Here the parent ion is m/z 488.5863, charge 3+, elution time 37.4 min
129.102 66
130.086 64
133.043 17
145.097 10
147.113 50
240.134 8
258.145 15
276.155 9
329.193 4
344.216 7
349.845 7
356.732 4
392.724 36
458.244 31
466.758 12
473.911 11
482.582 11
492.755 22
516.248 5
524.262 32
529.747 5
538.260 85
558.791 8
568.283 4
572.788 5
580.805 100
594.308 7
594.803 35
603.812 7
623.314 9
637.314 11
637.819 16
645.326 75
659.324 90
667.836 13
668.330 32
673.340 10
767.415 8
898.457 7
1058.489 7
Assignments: 147.113 y1, 276.155 y2, 568.283 y9++, 329.193 b3, 392.724 b7++, 458.244 b8++, 538.260 b9++, 594.803 b10++, 659.324 b11++, 129.102 y1-H2O, 130.086 y1-NH3, 258.145 y2-H2O, 637.819 y10-NH3++, 673.340 y11-NH3++, 767.415 b7-NH3, 898.457 b8-NH3, 1058.489 b9-NH3, 529.747 b9-NH3++, 145.097 a2, 482.582 precursor-H2O+++, 133.043 imm. C(cam)
Call: TARAIRDMC(cam)LEK
Certainty: 99%
Other candidates: none
PTMs: carbamidomethylation on C9
Formula: C59H106N20O19S2
Theoretical neutral mass: 1462.7385 Da
Precursor error: -0.9 ppm
Matched intensity: 61%
Protein: U5 small nuclear ribonucleoprotein 200 kDa helicase (LOC113505650, A0A7E5WTU0)
Residues: 737-748
Measured neutral mass: 1462.737 Da
Residues whose order the peaks leave open: T1-R3, A4-D7

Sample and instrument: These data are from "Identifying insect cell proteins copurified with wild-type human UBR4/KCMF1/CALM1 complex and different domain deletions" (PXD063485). Sample species: Trichoplusia ni. Conditions of this sample: strain: High Five cells; material: purified recombinant human UBR4/KCMF1/CALM1 complex with copurified insect proteins; extract: HisTrap affinity and size-exclusion purification. Peptides were produced with trypsin as the protease. The fragmentation method was HCD, and the measurements were made on Orbitrap Exploris 480.